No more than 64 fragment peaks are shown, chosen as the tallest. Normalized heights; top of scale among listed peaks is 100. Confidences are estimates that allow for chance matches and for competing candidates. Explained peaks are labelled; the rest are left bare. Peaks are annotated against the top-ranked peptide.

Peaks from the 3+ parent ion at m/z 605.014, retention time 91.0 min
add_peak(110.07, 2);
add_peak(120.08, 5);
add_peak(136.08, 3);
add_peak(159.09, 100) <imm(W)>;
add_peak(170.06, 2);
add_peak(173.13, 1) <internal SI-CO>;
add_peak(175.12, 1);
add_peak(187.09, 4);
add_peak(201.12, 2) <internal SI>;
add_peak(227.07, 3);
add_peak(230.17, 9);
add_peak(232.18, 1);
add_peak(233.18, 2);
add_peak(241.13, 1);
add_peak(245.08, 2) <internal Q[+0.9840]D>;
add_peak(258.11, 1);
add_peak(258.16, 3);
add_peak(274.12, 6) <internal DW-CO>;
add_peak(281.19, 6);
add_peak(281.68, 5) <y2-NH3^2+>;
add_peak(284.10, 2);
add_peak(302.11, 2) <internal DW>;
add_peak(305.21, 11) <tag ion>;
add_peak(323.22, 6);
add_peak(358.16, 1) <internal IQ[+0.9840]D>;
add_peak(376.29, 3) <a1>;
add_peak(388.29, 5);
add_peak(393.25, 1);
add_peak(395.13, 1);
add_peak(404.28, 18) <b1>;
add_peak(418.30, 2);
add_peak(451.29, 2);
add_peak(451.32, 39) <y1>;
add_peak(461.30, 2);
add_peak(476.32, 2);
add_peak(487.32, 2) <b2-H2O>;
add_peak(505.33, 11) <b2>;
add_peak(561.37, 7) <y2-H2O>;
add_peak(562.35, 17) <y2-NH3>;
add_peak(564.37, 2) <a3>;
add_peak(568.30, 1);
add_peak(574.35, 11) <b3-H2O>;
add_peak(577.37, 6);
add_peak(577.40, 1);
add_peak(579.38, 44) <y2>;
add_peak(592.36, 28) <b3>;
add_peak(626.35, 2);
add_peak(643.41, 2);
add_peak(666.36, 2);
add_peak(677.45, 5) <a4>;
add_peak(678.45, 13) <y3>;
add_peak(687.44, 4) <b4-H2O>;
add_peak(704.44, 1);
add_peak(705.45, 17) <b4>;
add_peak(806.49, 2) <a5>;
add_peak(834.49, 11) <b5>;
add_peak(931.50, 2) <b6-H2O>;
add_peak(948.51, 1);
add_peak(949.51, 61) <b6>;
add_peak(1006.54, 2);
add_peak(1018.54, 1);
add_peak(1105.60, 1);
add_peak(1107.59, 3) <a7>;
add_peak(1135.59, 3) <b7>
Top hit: [+304.2071]-VTSIQ[+0.9840]DWVQK[+304.2071]
Est. probability: 0.99
Calculated mass: 1812.0278 Da | Cleavages seen: 9 of 9 | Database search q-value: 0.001 | Taxon: Homo sapiens | Observed mass: 1812.020 Da | Residues the ladder does not order: none

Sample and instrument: The origin of the sample is Homo sapiens. enzyme=trypsin. Instrument: Orbitrap Exploris 480 (fragmentation by HCD).